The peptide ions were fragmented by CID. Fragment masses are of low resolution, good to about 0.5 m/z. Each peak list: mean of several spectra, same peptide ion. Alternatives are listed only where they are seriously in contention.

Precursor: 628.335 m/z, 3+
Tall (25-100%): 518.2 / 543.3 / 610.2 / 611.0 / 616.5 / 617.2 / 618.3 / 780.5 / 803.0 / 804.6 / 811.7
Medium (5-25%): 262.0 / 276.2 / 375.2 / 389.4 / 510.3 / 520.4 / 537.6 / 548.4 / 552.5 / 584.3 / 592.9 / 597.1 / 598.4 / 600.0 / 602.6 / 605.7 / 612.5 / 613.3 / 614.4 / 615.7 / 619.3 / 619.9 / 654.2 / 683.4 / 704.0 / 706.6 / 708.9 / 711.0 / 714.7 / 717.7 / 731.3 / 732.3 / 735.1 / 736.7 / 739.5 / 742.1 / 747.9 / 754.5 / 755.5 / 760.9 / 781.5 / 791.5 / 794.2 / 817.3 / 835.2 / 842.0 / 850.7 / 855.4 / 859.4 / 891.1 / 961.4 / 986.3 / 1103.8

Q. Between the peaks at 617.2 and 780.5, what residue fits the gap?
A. The spacing comes out at 163.3. That corresponds to tyrosine (Y), residue mass 163.1.

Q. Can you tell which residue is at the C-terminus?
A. Residue: arginine (R).

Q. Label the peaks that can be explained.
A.
276.2 y2
389.4 y3
518.2 y4
617.2 y5
780.5 y6
811.7 y14 2+
262.0 b2
375.2 b3
1103.8 b10
552.5 b10 2+
683.4 b12 2+
747.9 b13 2+
804.6 b14 2+
855.4 b15 2+
543.3 b10-H2O 2+
584.3 b5-H2O or y10 2+
781.5 y6 isotope

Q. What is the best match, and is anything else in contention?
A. NFLLNDLSSVYVELTR - secure, 99%

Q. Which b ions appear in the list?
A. b2, b3, b10, b12, b13, b14 and b15.

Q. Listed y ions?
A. y2, y3, y4, y5, y6 and y14.